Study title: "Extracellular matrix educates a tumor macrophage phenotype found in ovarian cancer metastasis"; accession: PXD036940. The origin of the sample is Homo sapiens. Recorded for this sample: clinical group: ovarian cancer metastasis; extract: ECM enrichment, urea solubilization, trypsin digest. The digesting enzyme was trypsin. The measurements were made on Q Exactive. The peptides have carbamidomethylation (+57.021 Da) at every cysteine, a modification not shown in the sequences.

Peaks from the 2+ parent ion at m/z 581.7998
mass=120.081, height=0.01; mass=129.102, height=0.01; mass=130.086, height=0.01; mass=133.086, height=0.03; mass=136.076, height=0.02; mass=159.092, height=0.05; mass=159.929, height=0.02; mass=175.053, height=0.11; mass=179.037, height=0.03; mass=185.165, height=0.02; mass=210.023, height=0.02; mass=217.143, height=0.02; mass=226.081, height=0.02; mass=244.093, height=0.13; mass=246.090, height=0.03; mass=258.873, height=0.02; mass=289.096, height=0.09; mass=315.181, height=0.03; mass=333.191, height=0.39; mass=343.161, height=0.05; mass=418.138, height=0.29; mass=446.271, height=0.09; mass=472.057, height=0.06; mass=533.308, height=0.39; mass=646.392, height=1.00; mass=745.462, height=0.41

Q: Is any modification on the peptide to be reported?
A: Yes, the peptide is modified: carbamylation on the N-terminus.

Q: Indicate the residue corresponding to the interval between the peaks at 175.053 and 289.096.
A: The spacing comes out at 114.043. That corresponds to asparagine (N), residue mass 114.043.

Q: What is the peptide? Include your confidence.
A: (carb)-MNEVISLWK 0.90

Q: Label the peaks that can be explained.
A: 333.191: y(2) +WK | 446.271: y(3) +L | 533.308: y(4) +S | 646.392: y(5) +I | 745.462: y(6) +V | 175.053: b(1) +(carb)-M | 289.096: b(2) +N | 418.138: b(3) +E | 129.102: y(1)-H2O | 130.086: y(1)-NH3 | 315.181: y(2)-H2O | 226.081: internal-NE-H2O | 244.093: internal-NE | 343.161: internal-NEV | 159.092: Imm-W

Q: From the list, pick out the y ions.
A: y2, y3, y4, y5 and y6.

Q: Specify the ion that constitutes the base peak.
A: The ion observed at m/z 646.392 is y(5). It represents the last 5 residues (ISLWK), charge 1+.

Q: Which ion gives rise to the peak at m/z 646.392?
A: The ion y(5) gives the peak at m/z 646.392; it corresponds to the last 5 residues (ISLWK), charge 1+.